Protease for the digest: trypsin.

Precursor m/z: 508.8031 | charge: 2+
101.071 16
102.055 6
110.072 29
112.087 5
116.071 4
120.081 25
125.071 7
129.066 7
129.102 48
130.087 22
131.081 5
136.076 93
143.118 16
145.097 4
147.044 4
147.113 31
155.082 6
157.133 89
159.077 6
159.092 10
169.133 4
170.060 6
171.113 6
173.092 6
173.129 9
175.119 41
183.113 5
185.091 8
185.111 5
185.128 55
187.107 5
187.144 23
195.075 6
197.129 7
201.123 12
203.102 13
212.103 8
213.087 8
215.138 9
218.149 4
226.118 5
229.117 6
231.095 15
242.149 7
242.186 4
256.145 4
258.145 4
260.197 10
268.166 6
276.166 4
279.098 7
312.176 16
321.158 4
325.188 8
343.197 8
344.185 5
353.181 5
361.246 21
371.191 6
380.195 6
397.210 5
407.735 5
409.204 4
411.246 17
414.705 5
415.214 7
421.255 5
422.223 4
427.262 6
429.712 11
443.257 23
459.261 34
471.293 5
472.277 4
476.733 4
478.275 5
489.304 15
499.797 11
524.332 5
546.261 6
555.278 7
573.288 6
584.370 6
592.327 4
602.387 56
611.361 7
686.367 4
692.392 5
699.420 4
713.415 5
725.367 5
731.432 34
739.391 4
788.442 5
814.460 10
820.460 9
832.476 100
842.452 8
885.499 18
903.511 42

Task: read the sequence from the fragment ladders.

Precursor m/z 508.8031 at 2+ works out to 1015.592 Da neutral mass.

Series: y; read from: C-terminus; start: water plus a proton (19.018):
y1 147.113: +128.095 = K
y2 260.197: +113.084 = L/I
y3 361.246: +101.049 = T
y4 489.304: +128.058 = Q
y5 602.387: +113.083 = L/I
y6 731.432: +129.045 = E
y7 832.476: +101.044 = T
y8 903.511: +71.035 = A
Beyond the last y ion, up to the whole peptide (MH+): 113.09 = L/I

Starting from a proton (1.007), the b series reads from the N-terminus:
b2 185.128: +184.121 = possibly A + L/I (order not shown)
b4 415.214: +230.086 = possibly E + T (order not shown)

The peptide in the match is LATELQTLK, at 1015.591 Da by calculation. The ladders do not distinguish L from I.

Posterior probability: 99%
Fragment ions: y1+ (147.113), y2+ (260.197), y3+ (361.246), y4+ (489.304), y5+ (602.387), y6+ (731.432), y7+ (832.476), y8+ (903.511), b2+ (185.128), b4+ (415.214), y1-H2O+ (129.102), y1-NH3+ (130.087), y2-H2O+ (242.186), y4-H2O+ (471.293), y4-NH3+ (472.277), y5-H2O+ (584.370), y6-H2O+ (713.415), y7-H2O+ (814.460), y7-H2O++ (407.735), y8-H2O+ (885.499), y8-H2O++ (443.257), b3-H2O+ (268.166), b4-H2O+ (397.210), b7-H2O+ (739.391), a2+ (157.133), parent-H2O++ (499.797), internal AT-CO (145.097), internal AT-H2O (155.082), internal AT (173.092), internal TL-CO (187.144), internal TL-H2O (197.129), internal TL (215.138), internal LQ (242.149), internal LQT-H2O (325.188), internal LQT (343.197), internal ELQ-H2O (353.181), internal ELQ (371.191), imm Q (101.071), imm E (102.055)